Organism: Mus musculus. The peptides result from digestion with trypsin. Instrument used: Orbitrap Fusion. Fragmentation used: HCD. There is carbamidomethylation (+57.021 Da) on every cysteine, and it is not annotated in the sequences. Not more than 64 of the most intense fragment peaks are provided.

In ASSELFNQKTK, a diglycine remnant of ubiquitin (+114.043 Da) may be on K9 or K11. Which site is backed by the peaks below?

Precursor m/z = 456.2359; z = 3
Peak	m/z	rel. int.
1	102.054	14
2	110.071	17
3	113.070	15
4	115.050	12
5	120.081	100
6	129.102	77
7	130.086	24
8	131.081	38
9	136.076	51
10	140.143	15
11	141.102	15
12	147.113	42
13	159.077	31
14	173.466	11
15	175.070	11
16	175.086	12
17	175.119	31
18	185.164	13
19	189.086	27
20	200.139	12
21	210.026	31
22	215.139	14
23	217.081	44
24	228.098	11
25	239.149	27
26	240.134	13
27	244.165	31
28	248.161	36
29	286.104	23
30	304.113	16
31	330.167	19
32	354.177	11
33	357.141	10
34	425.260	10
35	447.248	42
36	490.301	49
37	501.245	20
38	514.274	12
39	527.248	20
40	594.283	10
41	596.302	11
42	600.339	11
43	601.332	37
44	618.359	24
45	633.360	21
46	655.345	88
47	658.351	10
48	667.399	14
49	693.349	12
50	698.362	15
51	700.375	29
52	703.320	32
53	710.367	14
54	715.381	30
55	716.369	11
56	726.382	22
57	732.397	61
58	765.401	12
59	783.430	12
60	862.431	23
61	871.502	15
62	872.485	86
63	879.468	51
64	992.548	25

site: K9 | peptide: ASSELFNQK(+114.04)TK. Judged by y1 at 147.113 and y2 at 248.161, the fit is to K9 and not to K11.

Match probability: 99%
Peak assignments: {"102.054": "immonium E", "120.081": "immonium F", "129.102": "y1-H2O", "130.086": "y1-NH3", "131.081": "a2", "147.113": "y1", "159.077": "b2", "228.098": "b3-H2O", "248.161": "y2", "286.104": "internal SSE-H2O", "304.113": "internal SSE", "330.167": "internal SEL", "357.141": "b4-H2O", "490.301": "y3", "596.302": "y9-NH3^2", "600.339": "y4-H2O", "601.332": "y4-NH3", "618.359": "y4", "715.381": "y5-NH3", "732.397": "y5", "862.431": "y6-NH3", "879.468": "y6", "992.548": "y7"}